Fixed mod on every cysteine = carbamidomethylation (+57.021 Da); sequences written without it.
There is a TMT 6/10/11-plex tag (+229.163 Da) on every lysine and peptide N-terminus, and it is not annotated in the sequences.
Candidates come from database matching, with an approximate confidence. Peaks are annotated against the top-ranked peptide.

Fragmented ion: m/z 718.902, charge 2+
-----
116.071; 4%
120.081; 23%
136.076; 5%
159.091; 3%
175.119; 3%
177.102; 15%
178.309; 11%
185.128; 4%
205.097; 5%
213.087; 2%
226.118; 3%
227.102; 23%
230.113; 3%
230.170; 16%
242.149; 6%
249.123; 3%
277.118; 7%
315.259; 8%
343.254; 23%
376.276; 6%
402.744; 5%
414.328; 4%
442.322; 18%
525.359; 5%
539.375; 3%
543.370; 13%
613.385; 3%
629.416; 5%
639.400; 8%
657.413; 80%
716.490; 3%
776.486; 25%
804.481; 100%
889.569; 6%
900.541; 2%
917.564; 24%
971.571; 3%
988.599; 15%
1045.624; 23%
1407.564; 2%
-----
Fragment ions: y1 116.071, Imm-F 120.081, int GF-CO 177.102, int LA 185.128, int GF 205.097, y2-H2O 227.102, whole tag 230.170, int LAG 242.149, int FE-CO 249.123, int FE 277.118, a1 315.259, b1 343.254, a2 414.328, b2 442.322, b3-H2O 525.359, b3 543.370, a4 629.416, b4-H2O 639.400, b4 657.413, a5 776.486, b5 804.481, a6 889.569, b6-NH3 900.541, b6 917.564, b7-NH3 971.571, b7 988.599, b8 1045.624
Putative peptide: IVTNFLAGFEP
How sure: secure
PTMs: only the fixed ones
Chemical formula: C66[13C]4H106N13[15N]O18
Theoretical neutral mass: 1435.7914 Da
Explained intensity: 90%
Cleavages seen: 9 of 10
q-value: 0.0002
From protein: ATP synthase F(1) complex subunit alpha, mitochondrial (Atp5f1a, Q03265)
Location: 543-553
Species: Mus musculus
Observed mass: 1435.789 Da
Termini: one end was not made by the enzyme

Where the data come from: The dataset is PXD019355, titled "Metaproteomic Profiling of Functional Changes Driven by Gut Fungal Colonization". Taxon: Mus musculus. Protease for the digest: trypsin. Fragment spectra were generated by HCD and measured on Orbitrap Fusion Lumos.